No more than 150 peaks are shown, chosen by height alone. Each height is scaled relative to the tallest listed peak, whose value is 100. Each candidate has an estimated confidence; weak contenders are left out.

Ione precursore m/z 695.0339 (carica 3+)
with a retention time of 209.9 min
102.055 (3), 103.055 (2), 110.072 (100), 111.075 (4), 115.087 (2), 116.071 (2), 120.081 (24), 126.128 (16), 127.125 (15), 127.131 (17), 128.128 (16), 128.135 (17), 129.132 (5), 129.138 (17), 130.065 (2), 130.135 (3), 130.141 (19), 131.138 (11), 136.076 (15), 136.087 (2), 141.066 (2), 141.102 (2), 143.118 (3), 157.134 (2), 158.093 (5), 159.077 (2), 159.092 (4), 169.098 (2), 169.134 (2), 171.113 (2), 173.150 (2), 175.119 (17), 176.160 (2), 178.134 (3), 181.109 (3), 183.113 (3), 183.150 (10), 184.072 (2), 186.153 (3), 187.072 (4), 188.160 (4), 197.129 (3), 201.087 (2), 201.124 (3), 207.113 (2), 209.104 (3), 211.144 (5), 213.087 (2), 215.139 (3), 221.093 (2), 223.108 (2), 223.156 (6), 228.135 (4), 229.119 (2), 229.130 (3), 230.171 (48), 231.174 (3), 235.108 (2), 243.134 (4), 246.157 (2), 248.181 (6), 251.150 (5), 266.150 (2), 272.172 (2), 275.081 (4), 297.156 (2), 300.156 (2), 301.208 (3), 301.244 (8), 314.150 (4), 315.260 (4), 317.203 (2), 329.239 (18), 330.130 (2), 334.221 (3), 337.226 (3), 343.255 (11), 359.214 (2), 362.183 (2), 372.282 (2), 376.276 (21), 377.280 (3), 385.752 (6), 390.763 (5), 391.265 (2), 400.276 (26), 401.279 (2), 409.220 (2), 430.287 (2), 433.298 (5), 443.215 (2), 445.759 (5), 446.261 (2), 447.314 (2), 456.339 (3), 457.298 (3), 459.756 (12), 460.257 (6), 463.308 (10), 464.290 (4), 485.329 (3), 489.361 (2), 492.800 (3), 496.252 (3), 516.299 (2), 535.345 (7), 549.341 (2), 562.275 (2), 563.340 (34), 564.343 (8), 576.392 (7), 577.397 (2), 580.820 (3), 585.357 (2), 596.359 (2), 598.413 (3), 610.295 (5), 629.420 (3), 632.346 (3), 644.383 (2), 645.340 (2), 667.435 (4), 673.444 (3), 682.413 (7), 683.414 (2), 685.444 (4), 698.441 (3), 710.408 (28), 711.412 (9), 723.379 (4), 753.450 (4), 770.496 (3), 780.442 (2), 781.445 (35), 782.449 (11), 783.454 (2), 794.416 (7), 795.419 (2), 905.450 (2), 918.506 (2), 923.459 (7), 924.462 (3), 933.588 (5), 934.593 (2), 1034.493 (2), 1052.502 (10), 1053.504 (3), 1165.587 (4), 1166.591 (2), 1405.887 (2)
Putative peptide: [+229.1629]-VAYFAHLEEALNSYAR
How sure: secure, 99%
Modified residues: a TMT 6/10/11-plex tag on the N-terminus
Molecular formula: C93[13C]4H144N23[15N]O27
Theoretical neutral mass: 2082.0737 Da
Error: +2.9 ppm
Share of listed intensity explained: 72%
Bond coverage: 15 of 15
Measured neutral mass: 2082.080 Da
Order not fixed by the main ion series: none
Assigned peaks: 110.072 is immonium H | 230.171 is intact tag | 781.445 is b5 | 563.340 is b3 | 710.408 is b4 | 400.276 is b2 | 120.081 is immonium F | 130.141 is reporter ion | 329.239 is b1 | 129.138 is reporter ion | 128.135 is reporter ion | 127.131 is reporter ion | 175.119 is y1 | 126.128 is reporter ion | 128.128 is reporter ion | 136.076 is immonium Y | 127.125 is reporter ion | 459.756 is b6 2+ | 131.138 is reporter ion | 782.449 is b5 iso1 | 1052.502 is y9 | 711.412 is b4 iso1 | 301.244 is a1 | 564.343 is b3 iso1 | 682.413 is a4 | 794.416 is y7 | 535.345 is a3 | 923.459 is y8 | 223.156 is internal HL-CO | 460.257 is b6 2+ iso1 | 158.093 is y1-NH3 | 251.150 is internal HL | 129.132 is reporter ion | 610.295 is y5 | 723.379 is y6 | 243.134 is internal LE | 1165.587 is y10 | 228.135 is internal LN | 753.450 is a5 | 111.075 is immonium H iso1 | 209.104 is internal AH | 1053.504 is y9 iso1 | 130.135 is reporter ion | 181.109 is internal AH-CO | 924.462 is y8 iso1 | 229.130 is y2-NH3 | 580.820 is b8 2+ | 215.139 is internal LE-CO | 231.174 is intact tag iso1 | 496.252 is y4 | 102.055 is immonium E | 683.414 is a4 iso1 | 795.419 is y7 iso1 | 207.113 is internal AY-CO | 401.279 is b2 iso1 | 645.340 is b9 2+ | 246.157 is y2 | 409.220 is y3 | 330.130 is internal EEA | 201.087 is internal EA | 516.299 is b7 2+ | 372.282 is a2 | 918.506 is b6 | 443.215 is internal LEEA | 783.454 is b5 iso2 | 1166.591 is y10 iso1 | 1034.493 is y9-H2O | 905.450 is y8-H2O | 235.108 is internal AY

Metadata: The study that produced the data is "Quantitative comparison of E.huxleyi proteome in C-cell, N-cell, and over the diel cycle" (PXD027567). The sample was sourced from Emiliania huxleyi. Protease for the digest: trypsin. The instrument was Q Exactive HF, and the fragmentation method was HCD.